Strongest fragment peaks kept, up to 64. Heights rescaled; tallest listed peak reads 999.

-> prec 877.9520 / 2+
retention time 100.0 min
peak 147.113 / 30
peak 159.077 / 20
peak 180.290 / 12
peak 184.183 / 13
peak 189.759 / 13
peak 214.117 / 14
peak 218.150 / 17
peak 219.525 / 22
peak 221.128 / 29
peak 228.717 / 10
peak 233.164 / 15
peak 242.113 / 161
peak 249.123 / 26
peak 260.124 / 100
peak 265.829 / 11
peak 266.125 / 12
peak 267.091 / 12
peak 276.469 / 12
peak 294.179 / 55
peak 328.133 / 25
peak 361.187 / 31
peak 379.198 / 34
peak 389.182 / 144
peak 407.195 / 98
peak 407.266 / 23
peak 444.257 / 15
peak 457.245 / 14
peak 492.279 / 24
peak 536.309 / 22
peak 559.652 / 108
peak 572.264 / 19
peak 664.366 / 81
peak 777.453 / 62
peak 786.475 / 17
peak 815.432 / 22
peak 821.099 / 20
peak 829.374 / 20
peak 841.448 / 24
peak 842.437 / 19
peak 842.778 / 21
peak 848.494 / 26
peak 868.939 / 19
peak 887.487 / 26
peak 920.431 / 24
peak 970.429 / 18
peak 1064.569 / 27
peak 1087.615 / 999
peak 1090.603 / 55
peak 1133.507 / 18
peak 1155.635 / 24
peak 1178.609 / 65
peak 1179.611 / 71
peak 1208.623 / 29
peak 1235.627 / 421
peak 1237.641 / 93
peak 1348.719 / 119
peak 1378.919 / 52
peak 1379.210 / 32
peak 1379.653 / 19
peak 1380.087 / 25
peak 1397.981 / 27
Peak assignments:
147.113  y1
159.077  b2
221.128  int TF-CO
242.113  b3-H2O
249.123  int TF
260.124  b3
294.179  y2
379.198  a4
389.182  b4-H2O
407.195  b4
407.266  y3
536.309  y4
664.366  y5
777.453  y6
848.494  y7
868.939  p-H2O++
1064.569  y9
1178.609  y10
1179.611  y10 iso1
1235.627  y11
1348.719  y12
Proposed sequence: SATFIGNN(deam)TAIQELFK
Confidence: good
Could also be: SATFIGN(deam)NTAIQELFK (speculative)
These differ only in where the modification sits.
Modified residues: deamidation on N8 | Elemental formula: C79H123N19O26 | Calculated monoisotopic mass: 1753.8887 Da | Mass error: +0.4 ppm | Organism: Homo sapiens | Measured neutral mass: 1753.889 Da

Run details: Organism of origin: Homo sapiens. Recorded for this sample: strain: NB4; material: cells; medium: RPMI-1640; method: label-free nanoLC-MS/MS, Q Exactive, Top10 HCD. Tandem mass spectra were obtained by HCD.